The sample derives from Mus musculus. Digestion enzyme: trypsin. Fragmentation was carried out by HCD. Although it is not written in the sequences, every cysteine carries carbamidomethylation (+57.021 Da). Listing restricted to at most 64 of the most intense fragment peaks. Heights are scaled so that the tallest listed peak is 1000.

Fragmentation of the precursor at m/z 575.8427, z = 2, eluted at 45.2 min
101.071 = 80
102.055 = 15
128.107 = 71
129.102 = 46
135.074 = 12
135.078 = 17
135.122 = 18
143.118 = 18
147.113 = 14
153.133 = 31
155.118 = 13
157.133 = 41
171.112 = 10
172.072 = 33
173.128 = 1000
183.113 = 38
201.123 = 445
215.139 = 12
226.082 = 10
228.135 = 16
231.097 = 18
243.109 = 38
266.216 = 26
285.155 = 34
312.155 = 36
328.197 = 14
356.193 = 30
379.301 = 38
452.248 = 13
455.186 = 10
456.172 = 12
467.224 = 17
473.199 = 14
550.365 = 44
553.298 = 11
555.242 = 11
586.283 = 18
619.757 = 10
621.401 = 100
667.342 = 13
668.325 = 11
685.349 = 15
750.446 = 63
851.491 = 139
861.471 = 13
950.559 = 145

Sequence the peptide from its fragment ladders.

A precursor at m/z 575.8427 with charge 2+ means a neutral mass of 1149.671 Da.

Stepping through the y ions from the C-terminus, beginning from water plus a proton (19.018):
y1 153.133: +134.115 = K(+6.02)
y2 266.216: +113.083 = L/I
y3 379.301: +113.085 = L/I
y5 550.365: +171.064 = a gap that may be G + N (this step gives no order)
y6 621.401: +71.036 = A
y7 750.446: +129.045 = E
y8 851.491: +101.045 = T
y9 950.559: +99.068 = V
From: last y ion; to: whole peptide (MH+); difference: 200.12 = a gap that may be L/I + S, or T + V (this step gives no order)

Putting the steps together: (200.12 Da)VTEA(171.064 Da)LLK[Label:13C(6)]. This is not a full sequence. Mass does not tell L from I, so L stands for either.

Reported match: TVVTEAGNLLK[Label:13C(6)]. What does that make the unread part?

- TV: calculated 200.116, observed 200.12
- GN: calculated 171.064, observed 171.064
Calculated mass 1149.670 Da; observed 1149.671 Da.

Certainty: 0.99
Explained peaks: 153.13 (y1), 266.22 (y2), 379.30 (y3), 550.37 (y5), 621.40 (y6), 750.45 (y7), 851.49 (y8), 950.56 (y9), 201.12 (b2), 135.12 (y1-H2O), 183.11 (b2-H2O), 173.13 (a2), 172.07 (internal-GN), 228.14 (internal-NL), 231.10 (internal-TE), 243.11 (internal-AGN), 285.16 (internal-GNL), 356.19 (internal-AGNL), 102.06 (imm(E))